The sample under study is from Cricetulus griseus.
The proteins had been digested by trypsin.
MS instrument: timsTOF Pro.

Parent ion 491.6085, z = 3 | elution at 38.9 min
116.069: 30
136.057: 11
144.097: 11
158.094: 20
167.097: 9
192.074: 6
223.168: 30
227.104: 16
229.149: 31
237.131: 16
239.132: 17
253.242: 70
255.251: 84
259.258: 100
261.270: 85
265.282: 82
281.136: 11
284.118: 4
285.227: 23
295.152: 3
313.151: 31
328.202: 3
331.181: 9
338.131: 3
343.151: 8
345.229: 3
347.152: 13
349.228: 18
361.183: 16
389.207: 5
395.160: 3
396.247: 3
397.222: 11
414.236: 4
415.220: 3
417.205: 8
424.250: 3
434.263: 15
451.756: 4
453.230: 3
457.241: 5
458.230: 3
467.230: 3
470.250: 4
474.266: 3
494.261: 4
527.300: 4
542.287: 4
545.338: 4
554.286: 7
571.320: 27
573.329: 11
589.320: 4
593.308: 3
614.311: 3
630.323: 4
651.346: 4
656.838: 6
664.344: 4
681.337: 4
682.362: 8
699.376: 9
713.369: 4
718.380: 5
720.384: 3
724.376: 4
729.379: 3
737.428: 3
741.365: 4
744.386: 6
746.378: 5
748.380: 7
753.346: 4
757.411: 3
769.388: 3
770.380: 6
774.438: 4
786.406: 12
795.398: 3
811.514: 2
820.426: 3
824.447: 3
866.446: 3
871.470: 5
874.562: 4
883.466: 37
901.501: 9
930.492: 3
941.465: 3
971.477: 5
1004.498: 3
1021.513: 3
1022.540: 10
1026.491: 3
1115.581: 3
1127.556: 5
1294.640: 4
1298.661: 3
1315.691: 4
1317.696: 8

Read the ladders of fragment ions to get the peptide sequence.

Precursor neutral mass is 1471.804 Da (m/z 491.6085, charge state 3+).

y ladder, read from the C-terminal end, beginning with water plus a proton (19.018):
y 345.229: +326.211 = an unread stretch
y 474.266: +129.037 = E
y 571.320: +97.054 = P
y 699.376: +128.056 = Q
y 786.406: +87.030 = S
y 883.466: +97.060 = P
Last y -> MH+ (whole peptide): 589.34 = tentatively E + R, or V + W, after taking off the terminal +304.21, order unknown

Reading from the N-terminal end, the b series starts at a proton (1.007):
b1 434.263: +433.256 = E with the terminal +304.21
b 774.438: +340.175 = an unread stretch

The complement of y 883.466 lies 156.09 from b 434.263: R

Result: [TMTpro]-ERPSQPE<326.211>, incomplete where a mass is shown.

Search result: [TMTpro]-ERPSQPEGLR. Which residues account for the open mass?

GLR weighs 326.207, for the gap of 326.211.
Calculated mass 1471.807 Da; observed 1471.804 Da.

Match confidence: firm
Explained peaks:
- y3, 345.229
- y4, 474.266
- y5, 571.320
- y6, 699.376
- y7, 786.406
- y8, 883.466
- b1, 434.263
- b4, 774.438
- b5^2+, 451.756
- b8^2+, 593.308
- y1-NH3, 158.094
- y3-NH3, 328.202
- y4-NH3, 457.241
- y5-NH3, 554.286
- y6-NH3, 682.362
- y7-NH3, 769.388
- y8-NH3, 866.446
- y9-NH3, 1022.540
- b2-NH3, 573.329
- b4-NH3, 757.411